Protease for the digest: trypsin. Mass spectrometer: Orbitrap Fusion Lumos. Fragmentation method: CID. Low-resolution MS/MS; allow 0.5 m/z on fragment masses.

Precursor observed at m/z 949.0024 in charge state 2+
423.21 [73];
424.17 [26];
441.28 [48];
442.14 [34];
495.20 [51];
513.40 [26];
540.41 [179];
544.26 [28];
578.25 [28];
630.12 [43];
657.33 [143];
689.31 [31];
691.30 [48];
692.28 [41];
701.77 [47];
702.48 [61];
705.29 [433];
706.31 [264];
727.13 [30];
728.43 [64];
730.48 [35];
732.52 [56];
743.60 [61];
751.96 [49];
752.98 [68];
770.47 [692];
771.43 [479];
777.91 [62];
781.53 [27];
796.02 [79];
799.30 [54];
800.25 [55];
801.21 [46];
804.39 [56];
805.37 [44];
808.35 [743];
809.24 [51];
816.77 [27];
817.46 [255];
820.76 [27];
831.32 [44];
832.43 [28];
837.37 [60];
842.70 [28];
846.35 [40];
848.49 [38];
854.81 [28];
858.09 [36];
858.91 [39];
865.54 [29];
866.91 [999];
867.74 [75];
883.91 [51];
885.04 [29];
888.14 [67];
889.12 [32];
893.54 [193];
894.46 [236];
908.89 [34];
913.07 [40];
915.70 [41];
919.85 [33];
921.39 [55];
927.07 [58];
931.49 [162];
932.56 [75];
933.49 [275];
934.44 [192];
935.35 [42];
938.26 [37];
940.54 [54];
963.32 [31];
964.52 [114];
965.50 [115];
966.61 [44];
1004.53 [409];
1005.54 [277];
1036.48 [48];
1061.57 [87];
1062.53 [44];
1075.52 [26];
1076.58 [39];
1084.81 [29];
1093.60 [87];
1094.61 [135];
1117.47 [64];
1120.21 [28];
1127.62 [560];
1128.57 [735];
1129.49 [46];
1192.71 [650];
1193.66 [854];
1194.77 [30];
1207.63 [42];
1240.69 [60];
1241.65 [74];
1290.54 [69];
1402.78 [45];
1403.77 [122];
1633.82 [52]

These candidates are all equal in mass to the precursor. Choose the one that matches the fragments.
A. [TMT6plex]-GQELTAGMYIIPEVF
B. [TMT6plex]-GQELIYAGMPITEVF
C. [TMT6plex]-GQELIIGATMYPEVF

Candidate B, [TMT6plex]-GQELIYAGMPITEVF. Totals of matched b and y ions: 3 for A, 14 for B and 7 for C.

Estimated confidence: high, 99%
Annotation:
b5: 770.47
b9: 1192.71
y10: 1127.62
y6: 705.29
b7: 1004.53
b7 iso1: 1005.54
b6: 933.49
y8: 893.54
b6 iso1: 934.44
b4: 657.33
y9: 964.52
b8: 1061.57
y11: 1240.69
y4: 495.20
b11: 1402.78
b8 iso1: 1062.53
b3: 544.26